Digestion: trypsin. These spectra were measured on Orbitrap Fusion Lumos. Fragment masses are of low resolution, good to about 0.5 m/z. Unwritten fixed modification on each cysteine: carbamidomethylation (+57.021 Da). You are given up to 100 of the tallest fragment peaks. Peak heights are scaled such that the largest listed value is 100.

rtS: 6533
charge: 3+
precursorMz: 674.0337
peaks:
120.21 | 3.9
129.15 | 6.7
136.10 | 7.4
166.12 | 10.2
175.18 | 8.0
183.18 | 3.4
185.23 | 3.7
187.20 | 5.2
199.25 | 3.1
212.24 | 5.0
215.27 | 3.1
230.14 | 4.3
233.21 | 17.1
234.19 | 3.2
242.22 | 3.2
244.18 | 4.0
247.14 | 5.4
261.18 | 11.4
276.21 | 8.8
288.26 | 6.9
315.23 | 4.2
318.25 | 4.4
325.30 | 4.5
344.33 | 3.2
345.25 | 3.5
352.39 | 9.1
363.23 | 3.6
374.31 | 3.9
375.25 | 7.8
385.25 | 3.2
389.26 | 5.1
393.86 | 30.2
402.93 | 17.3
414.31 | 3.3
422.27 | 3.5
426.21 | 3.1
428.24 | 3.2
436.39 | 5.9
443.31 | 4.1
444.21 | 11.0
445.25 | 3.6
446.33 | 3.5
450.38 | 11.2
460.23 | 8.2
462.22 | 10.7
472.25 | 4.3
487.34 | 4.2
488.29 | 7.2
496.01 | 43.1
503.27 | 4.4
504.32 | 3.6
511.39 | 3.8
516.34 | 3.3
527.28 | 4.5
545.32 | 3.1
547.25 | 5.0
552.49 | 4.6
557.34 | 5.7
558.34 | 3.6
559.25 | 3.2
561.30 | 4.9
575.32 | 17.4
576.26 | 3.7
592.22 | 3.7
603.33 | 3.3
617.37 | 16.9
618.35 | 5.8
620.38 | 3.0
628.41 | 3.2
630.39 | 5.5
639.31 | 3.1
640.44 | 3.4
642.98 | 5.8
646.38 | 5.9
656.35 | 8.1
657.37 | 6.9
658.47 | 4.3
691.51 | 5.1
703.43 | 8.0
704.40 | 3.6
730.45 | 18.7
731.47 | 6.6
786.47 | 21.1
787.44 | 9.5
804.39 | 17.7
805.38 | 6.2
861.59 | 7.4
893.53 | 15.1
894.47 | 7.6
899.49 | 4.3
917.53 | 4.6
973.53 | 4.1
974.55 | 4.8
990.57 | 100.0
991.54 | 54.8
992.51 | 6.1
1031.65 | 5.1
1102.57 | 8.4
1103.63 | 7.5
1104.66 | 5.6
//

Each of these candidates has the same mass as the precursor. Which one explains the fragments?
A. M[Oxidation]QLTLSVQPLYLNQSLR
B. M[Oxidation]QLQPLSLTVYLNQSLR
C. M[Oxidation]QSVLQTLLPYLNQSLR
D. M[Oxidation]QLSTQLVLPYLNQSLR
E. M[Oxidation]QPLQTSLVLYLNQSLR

C; M[Oxidation]QSVLQTLLPYLNQSLR.

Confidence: high
Fragment ions: {"imm Y": 136.10, "y1": 175.18, "b2": 276.21, "y2": 288.26, "b6^2": 352.39, "b3": 363.23, "y3": 375.25, "b7^2": 402.93, "b4-18": 444.21, "b8-18^2": 450.38, "b4": 462.22, "y8^2": 496.01, "y4": 503.27, "b5-18": 557.34, "b5": 575.32, "b5 isotope": 576.26, "y5": 617.37, "y5 isotope": 618.35, "b6": 703.43, "b6 isotope": 704.40, "y6": 730.45, "y6 isotope": 731.47, "b7-18": 786.47, "b7": 804.39, "b7 isotope": 805.38, "y7": 893.53, "y7 isotope": 894.47, "b8": 917.53, "y8": 990.57, "y8 isotope": 991.54}